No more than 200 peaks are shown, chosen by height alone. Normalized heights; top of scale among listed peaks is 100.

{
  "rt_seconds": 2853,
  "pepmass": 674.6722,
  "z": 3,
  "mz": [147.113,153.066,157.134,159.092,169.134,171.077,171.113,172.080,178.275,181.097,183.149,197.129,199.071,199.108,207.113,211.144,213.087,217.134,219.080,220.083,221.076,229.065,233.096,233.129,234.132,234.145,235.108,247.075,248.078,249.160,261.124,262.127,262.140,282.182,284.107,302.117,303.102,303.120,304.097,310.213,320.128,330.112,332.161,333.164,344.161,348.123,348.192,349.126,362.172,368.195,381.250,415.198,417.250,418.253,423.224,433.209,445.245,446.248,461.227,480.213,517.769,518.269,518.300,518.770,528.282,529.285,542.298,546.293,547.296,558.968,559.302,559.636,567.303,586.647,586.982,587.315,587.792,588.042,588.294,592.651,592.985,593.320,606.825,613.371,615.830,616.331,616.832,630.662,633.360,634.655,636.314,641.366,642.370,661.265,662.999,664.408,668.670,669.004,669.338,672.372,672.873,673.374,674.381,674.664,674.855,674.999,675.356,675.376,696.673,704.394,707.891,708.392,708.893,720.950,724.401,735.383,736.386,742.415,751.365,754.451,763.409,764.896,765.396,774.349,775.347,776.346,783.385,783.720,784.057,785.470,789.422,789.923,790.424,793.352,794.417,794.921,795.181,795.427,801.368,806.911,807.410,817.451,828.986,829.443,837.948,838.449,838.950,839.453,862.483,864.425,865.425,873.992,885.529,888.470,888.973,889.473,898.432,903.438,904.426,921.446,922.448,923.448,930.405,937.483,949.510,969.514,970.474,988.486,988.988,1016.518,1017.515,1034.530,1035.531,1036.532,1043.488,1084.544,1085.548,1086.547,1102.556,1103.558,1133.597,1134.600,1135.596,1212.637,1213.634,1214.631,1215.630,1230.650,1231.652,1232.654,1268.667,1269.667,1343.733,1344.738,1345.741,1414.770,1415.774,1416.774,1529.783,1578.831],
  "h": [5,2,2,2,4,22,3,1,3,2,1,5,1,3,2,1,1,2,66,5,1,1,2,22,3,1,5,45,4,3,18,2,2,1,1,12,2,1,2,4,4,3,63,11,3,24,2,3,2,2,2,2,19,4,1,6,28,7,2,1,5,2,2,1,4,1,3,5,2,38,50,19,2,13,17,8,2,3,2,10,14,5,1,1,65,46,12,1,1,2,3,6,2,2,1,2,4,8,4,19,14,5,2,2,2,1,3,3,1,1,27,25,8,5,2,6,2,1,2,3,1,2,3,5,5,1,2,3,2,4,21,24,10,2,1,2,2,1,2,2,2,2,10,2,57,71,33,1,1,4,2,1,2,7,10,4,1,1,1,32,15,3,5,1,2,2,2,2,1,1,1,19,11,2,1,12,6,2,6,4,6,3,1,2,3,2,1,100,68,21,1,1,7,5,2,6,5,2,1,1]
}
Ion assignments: 147.113 -> y1, 262.140 -> y2, 480.213 -> y4, 636.314 -> y5, 735.383 -> y6, 368.195 -> y6^2, 864.425 -> y7, 921.446 -> y8, 461.227 -> y8^2, 1034.530 -> y9, 517.769 -> y9^2, 1133.597 -> y10, 567.303 -> y10^2, 1230.650 -> y11, 615.830 -> y11^2, 1343.733 -> y12, 672.372 -> y12^2, 1414.770 -> y13, 707.891 -> y13^2, 789.422 -> y14^2, 837.948 -> y15^2, 558.968 -> y15^3, 888.470 -> y16^2, 592.651 -> y16^3, 247.075 -> b2, 348.123 -> b3, 988.486 -> b9, 903.438 -> y8-H2O, 904.426 -> y8-NH3, 1016.518 -> y9-H2O, 1212.637 -> y11-H2O, 1213.634 -> y11-NH3, 606.825 -> y11-H2O^2, 229.065 -> b2-H2O, 330.112 -> b3-H2O, 661.265 -> b6-H2O, 774.349 -> b7-H2O, 970.474 -> b9-H2O, 806.911 -> b15-NH3^2, 219.080 -> a2, 320.128 -> a3, 668.670 -> p-H2O^3, 669.004 -> p-NH3^3, 169.134 -> internal PV-CO, 171.113 -> internal IG, 181.097 -> internal TP-H2O, 183.149 -> internal LP-CO, 197.129 -> internal PV, 199.108 -> internal TP, 207.113 -> internal YA-CO, 211.144 -> internal LP, 233.096 -> internal MT, 233.129 -> internal PY-CO, 235.108 -> internal YA, 261.124 -> internal PY, 282.182 -> internal ALP, 310.213 -> internal LPV, 332.161 -> internal PYA, 344.161 -> internal TPY-H2O, 348.192 -> internal YAL, 362.172 -> internal TPY, 381.250 -> internal ALPV, 433.209 -> internal TPYA, 445.245 -> internal PYAL, 542.298 -> internal PYALP, 641.366 -> internal PYALPV, 220.083 -> a2 isotope, 234.132 -> internal PY-CO isotope, 248.078 -> b2 isotope, 262.127 -> internal PY isotope, 333.164 -> internal PYA isotope, 349.126 -> b3 isotope, 446.248 -> internal PYAL isotope, 518.269 -> y9^2 isotope, 518.770 -> y9^2 2nd isotope, 559.302 -> y15^3 isotope, 559.636 -> y15^3 2nd isotope, 592.985 -> y16^3 isotope, 593.320 -> y16^3 2nd isotope, 616.331 -> y11^2 isotope, 616.832 -> y11^2 2nd isotope, 642.370 -> internal PYALPV isotope, 669.338 -> p-NH3^3 isotope, 672.873 -> y12^2 isotope, 673.374 -> y12^2 2nd isotope, 708.392 -> y13^2 isotope, 708.893 -> y13^2 2nd isotope, 736.386 -> y6 isotope, 789.923 -> y14^2 isotope, 790.424 -> y14^2 2nd isotope, 807.410 -> b15-NH3^2 isotope, 838.449 -> y15^2 isotope, 838.950 -> y15^2 2nd isotope, 839.453 -> y15^2 3rd isotope, 865.425 -> y7 isotope, 888.973 -> y16^2 isotope, 889.473 -> y16^2 2nd isotope, 922.448 -> y8 isotope, 923.448 -> y8 2nd isotope, 1017.515 -> y9-H2O isotope, 1035.531 -> y9 isotope, 1036.532 -> y9 2nd isotope, 1134.600 -> y10 isotope, 1135.596 -> y10 2nd isotope, 1214.631 -> y11-NH3 isotope, 1215.630 -> y11-NH3 2nd isotope, 1231.652 -> y11 isotope, 1232.654 -> y11 2nd isotope, 1344.738 -> y12 isotope, 1345.741 -> y12 2nd isotope, 1415.774 -> y13 isotope, 1416.774 -> y13 2nd isotope
Best match: DMTPYALPVIGEVRSMDK 99%
Modified residues: none; Formula: C88H144N22O28S2; Theoretical neutral mass: 2020.9962 Da; Error: -0.7 ppm; Matched intensity: 83%; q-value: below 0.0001; Protein: WD repeat and coiled-coil-containing protein (WDCP, Q9H6R7); Position in protein: 245-262; Observed mass: 2020.995 Da; Order taken from the database: D1-M2, S15-M16
Probable co-eluting peptide: KLGEDEEELSELQLRLLALQSASK (4+), giving 234.145 -> y2, 633.360 -> y6, 704.394 -> y7, 801.368 -> b7, 930.405 -> b8, 1043.488 -> b9

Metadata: The study's record names Homo sapiens and Mus musculus. Protein digestion was performed with trypsin. Recorded with HCD fragmentation (instrument: Orbitrap Fusion Lumos).